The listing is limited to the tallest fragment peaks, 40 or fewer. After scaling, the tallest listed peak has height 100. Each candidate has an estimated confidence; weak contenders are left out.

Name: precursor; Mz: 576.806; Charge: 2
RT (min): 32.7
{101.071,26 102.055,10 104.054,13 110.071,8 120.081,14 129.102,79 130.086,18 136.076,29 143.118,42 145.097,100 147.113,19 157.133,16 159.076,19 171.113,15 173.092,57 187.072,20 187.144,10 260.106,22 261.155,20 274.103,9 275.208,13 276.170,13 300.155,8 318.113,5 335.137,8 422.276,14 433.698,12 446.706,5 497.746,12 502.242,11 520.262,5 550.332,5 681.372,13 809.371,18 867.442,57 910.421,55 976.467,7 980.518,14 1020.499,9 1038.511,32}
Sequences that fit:
1. TAIGEMQFKK 99%
Formula: C51H85N13O15S
Matched intensity: 54%
Precursor neutral mass: 1151.597 Da
Order not shown by the fragments: T1-A2, G4-E5
Labelled peaks:
ion	m/z
imm(Q)	101.071
imm(E)	102.055
imm(M)	104.054
imm(F)	120.081
y1-H2O	129.102
y1-NH3	130.086
a2	145.097
y1	147.113
b2	173.092
y2	275.208
internal-IGE	300.155
internal-GEM	318.113
y3	422.276
y4	550.332
y5	681.372
y7	867.442
y8	980.518

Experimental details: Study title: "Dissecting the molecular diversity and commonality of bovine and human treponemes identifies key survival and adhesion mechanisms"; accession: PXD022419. Sample details: material: cell pellet. The digest was prepared with trypsin. MS/MS acquired on Q Exactive.